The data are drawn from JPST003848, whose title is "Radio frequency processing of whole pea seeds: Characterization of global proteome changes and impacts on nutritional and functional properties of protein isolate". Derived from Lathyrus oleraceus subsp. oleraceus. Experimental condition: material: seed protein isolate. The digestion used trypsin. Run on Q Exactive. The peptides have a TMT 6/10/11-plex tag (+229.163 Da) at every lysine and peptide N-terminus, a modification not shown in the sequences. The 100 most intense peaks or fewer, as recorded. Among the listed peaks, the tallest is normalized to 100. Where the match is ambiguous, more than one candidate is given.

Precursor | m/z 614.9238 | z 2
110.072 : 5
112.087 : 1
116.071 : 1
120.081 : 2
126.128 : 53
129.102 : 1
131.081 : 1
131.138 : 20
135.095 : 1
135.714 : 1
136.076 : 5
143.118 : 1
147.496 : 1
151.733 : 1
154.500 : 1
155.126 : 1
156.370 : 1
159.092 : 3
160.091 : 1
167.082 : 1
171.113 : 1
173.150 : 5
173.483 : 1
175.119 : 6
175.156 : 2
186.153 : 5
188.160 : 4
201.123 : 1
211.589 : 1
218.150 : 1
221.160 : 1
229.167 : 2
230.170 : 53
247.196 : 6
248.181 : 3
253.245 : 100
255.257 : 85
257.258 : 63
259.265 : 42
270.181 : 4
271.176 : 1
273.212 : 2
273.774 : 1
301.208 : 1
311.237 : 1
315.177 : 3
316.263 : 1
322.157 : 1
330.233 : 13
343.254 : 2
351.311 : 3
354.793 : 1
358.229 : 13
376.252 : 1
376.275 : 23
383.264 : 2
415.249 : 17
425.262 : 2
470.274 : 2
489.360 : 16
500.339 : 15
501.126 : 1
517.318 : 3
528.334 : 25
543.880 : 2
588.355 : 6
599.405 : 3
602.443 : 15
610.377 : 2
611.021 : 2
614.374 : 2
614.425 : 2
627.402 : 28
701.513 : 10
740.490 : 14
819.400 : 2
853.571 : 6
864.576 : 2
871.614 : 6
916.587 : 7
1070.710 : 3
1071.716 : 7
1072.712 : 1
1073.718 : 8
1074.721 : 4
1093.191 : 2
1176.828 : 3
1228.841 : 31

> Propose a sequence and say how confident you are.
QGIVLLK
Confidence: 99%

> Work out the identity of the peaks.
126.128 [tag reporter], 131.138 [tag reporter], 230.170 [intact tag], 270.181 [int GIV], 330.233 [a1], 358.229 [b1], 376.275 [y1], 383.264 [int GIVL], 415.249 [b2], 489.360 [y2], 500.339 [a3], 528.334 [b3], 599.405 [a4], 602.443 [y3], 610.377 [b4-NH3], 627.402 [b4], 701.513 [y4], 740.490 [b5], 853.571 [b6], 871.614 [y6], 1228.841 [p]

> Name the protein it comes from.
Beta-D-xylosidase 6 (KIW84_023912, A0A9D5BCB6, Pisum sativum), residues 405 to 411; number of other genes with the same peptide: 3.

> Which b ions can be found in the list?
b1, b2, b3, b4, b5 and b6.

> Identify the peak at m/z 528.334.
The peak at m/z 528.334 is b3: the first 3 residues (QGI), charge 1+.

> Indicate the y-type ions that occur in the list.
y1, y2, y3, y4 and y6.